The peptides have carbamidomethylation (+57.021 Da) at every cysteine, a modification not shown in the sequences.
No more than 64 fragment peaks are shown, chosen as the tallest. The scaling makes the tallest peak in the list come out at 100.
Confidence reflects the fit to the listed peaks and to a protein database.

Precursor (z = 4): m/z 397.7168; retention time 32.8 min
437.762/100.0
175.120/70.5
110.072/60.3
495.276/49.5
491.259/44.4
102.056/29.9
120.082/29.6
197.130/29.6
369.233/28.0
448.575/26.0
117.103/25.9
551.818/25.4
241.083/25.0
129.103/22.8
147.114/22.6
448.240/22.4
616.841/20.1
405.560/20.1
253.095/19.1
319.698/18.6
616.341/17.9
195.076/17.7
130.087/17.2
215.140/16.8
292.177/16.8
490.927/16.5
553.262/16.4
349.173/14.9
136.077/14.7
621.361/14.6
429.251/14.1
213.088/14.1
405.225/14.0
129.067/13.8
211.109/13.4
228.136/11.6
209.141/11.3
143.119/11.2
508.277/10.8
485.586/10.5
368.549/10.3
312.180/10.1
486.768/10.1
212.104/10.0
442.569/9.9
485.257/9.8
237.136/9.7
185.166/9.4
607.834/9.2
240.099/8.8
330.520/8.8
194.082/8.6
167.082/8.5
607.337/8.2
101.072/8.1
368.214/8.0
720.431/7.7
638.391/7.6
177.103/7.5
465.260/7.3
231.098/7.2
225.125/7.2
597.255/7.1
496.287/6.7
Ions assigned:
175.12  y1
312.18  y2
638.39  y5
319.70  y5 2+
369.23  y6 2+
437.76  y7 2+
292.18  y7 3+
495.28  y8 2+
330.52  y8 3+
551.82  y9 2+
368.21  y9 3+
616.34  y10 2+
228.14  b2
508.28  y4-NH3
621.36  y5-NH3
720.43  y6-NH3
429.25  y7-NH3 2+
486.77  y8-NH3 2+
607.34  y10-H2O 2+
211.11  b2-NH3
209.14  int HV-CO
237.14  int HV
253.10  int DH
101.07  imm Q
102.06  imm E
110.07  imm H
368.55  y9 3+ isotope
607.83  y10-H2O 2+ isotope
616.84  y10 2+ isotope
Leading candidate: VQEEIDHVIGRHR
Probability correct: 0.99
Competing matches: nothing close
Modifications: none; Molecular formula: C67H110N24O21; Cleavages seen: 9 of 12; Protein: Cytochrome P450 2C8 (CYP2C8, P10632); Protein positions: 323-335; Organism: Homo sapiens

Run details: Sample species: Homo sapiens. Sample details: method: Q Exactive, LC-MS/MS. Proteolytic enzyme: trypsin. Fragmentation was done with HCD.